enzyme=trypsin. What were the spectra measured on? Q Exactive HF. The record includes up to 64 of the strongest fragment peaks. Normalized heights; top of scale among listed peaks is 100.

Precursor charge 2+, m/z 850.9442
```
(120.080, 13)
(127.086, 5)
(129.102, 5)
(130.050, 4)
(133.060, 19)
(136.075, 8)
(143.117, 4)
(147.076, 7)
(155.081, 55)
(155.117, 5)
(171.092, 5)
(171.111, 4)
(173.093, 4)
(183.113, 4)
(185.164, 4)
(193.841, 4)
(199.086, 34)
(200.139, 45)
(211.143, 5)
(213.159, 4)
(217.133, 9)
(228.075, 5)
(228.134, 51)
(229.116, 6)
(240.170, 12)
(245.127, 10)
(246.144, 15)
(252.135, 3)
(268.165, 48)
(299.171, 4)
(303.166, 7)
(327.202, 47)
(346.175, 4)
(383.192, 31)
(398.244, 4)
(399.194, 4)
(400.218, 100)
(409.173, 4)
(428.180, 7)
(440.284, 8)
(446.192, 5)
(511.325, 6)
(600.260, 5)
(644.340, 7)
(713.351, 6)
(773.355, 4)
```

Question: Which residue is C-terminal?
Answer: Asparagine, written N.

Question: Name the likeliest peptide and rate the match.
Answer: NIVIATGSEATPFPGLN
Conf.: confident, 99%

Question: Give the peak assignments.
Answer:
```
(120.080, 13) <immonium F>
(127.086, 5) <PG-CO internal>
(129.102, 5) <unassigned>
(130.050, 4) <unassigned>
(133.060, 19) <y(1)>
(136.075, 8) <unassigned>
(143.117, 4) <GL-CO internal>
(147.076, 7) <unassigned>
(155.081, 55) <PG internal>
(155.117, 5) <unassigned>
(171.092, 5) <unassigned>
(171.111, 4) <GL internal>
(173.093, 4) <AT internal>
(183.113, 4) <unassigned>
(185.164, 4) <IV-CO internal>
(193.841, 4) <unassigned>
(199.086, 34) <unassigned>
(200.139, 45) <a(2)>
(211.143, 5) <unassigned>
(213.159, 4) <IV internal>
(217.133, 9) <PF-CO internal>
(228.075, 5) <unassigned>
(228.134, 51) <b(2)>
(229.116, 6) <y(2)-NH3>
(240.170, 12) <unassigned>
(245.127, 10) <PF internal>
(246.144, 15) <y(2)>
(252.135, 3) <unassigned>
(268.165, 48) <PGL internal>
(299.171, 4) <unassigned>
(303.166, 7) <y(3)>
(327.202, 47) <b(3)>
(346.175, 4) <TPF internal>
(383.192, 31) <y(4)-NH3>
(398.244, 4) <unassigned>
(399.194, 4) <unassigned>
(400.218, 100) <y(4)>
(409.173, 4) <unassigned>
(428.180, 7) <unassigned>
(440.284, 8) <b(4)>
(446.192, 5) <unassigned>
(511.325, 6) <b(5)>
(600.260, 5) <unassigned>
(644.340, 7) <y(6)>
(713.351, 6) <unassigned>
(773.355, 4) <unassigned>
```

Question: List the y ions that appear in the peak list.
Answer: y1, y2, y3, y4 and y6.